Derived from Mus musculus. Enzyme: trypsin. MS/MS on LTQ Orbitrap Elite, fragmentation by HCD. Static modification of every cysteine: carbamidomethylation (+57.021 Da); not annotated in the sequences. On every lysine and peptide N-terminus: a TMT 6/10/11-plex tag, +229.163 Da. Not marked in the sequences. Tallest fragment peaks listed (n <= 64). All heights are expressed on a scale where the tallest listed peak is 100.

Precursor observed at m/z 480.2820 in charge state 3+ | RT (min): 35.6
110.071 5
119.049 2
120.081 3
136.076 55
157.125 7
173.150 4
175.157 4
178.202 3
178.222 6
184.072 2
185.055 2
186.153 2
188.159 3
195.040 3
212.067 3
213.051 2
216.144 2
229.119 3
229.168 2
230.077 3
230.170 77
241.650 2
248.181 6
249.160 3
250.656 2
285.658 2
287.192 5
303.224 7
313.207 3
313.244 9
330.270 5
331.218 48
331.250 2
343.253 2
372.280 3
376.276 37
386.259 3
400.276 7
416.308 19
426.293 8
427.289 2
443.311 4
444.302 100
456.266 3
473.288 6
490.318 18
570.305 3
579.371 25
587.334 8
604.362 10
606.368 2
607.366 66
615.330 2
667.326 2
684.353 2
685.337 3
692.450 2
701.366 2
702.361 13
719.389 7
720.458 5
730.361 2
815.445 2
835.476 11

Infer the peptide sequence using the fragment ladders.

A precursor at m/z 480.2820 with charge 3+ means a neutral mass of 1437.824 Da.

y ions in order from the C-terminus, measured from water plus a proton (19.018):
y1 376.276: +357.258 = K(+229.16)
y2 490.318: +114.042 = N
y3 604.362: +114.044 = N
y4 719.389: +115.027 = D
From the end of the y ladder to the whole peptide (MH+): 719.44 = an unread stretch

Series: b; read from: N-terminus; start: a proton (1.007):
b1 331.218: +330.211 = T with the terminal +229.16
b2 444.302: +113.084 = L/I
b3 607.366: +163.064 = Y
b5 835.476: +228.110 = a gap consistent with D + L/I, or E + V, or M + P
Gap between the last b ion and the whole peptide (MH+, less water): 585.34 = an unread stretch

Joining the ladders at b 607.366 and y 719.389: 113.08 = L/I

So the match is TLYLDNNK, and its mass works out to 1437.823 Da. The steps do not tell L from I, so the letters chosen there are not shown by the ladders.

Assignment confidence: confident
Assignments: 136.076 immonium Y, 229.119 int. LD, 230.077 int. DN, 230.170 tag ion, 303.224 a1, 331.218 b1, 376.276 y1, 416.308 a2, 426.293 b2-H2O, 444.302 b2, 473.288 y2-NH3, 490.318 y2, 579.371 a3, 587.334 y3-NH3, 604.362 y3, 607.366 b3, 702.361 y4-NH3, 719.389 y4, 815.445 y5-NH3, 835.476 b5